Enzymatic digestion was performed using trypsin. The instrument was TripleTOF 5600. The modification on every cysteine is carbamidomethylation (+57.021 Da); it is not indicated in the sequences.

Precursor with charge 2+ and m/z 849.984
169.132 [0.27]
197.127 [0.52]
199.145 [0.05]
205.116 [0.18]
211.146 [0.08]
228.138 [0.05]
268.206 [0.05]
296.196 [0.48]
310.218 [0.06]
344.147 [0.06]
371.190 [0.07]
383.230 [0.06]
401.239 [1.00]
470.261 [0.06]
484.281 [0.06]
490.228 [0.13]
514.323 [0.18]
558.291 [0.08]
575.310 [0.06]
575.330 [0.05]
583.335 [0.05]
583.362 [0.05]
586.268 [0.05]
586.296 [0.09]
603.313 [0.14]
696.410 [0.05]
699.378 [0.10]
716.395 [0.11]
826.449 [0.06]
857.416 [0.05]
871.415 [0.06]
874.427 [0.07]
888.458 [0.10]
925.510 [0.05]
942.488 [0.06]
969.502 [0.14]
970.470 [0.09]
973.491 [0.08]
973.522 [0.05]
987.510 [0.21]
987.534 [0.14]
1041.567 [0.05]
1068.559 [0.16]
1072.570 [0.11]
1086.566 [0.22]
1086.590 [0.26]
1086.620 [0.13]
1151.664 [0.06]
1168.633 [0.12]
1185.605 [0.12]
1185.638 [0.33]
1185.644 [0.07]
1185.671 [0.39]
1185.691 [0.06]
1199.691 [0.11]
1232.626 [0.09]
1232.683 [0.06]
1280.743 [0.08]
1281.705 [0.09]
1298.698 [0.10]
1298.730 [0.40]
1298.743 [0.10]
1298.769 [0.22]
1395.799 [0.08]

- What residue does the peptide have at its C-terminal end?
  Serine, symbol S.

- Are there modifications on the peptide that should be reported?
  No reportable modification.

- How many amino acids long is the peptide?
  Number of residues: 16.

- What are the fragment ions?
  m/z 205.116: y2
m/z 401.239: y4
m/z 514.323: y5
m/z 490.228: b4
m/z 603.313: b5
m/z 716.395: b6
m/z 987.510: b9
m/z 1086.590: b10
m/z 1185.644: b11
m/z 1298.730: b12
m/z 1395.799: b13
m/z 383.230: y4-H2O
m/z 699.378: b6-NH3
m/z 871.415: b8-NH3
m/z 969.502: b9-H2O
m/z 1068.559: b10-H2O
m/z 1168.633: b11-NH3
m/z 1281.705: b12-NH3
m/z 169.132: int PV-CO
m/z 197.127: int PV
m/z 199.145: int VV
m/z 296.196: int PVV
m/z 371.190: int GDVV

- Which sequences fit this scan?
    LFDNILGDVVVIPVVS | near certain

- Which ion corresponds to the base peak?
  The ion y4 accounts for m/z 401.239: the last 4 residues (PVVS), charge 1+.

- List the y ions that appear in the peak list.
  y2, y4 and y5.

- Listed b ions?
  b4, b5, b6, b9, b10, b11, b12 and b13.

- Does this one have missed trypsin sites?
  No, none.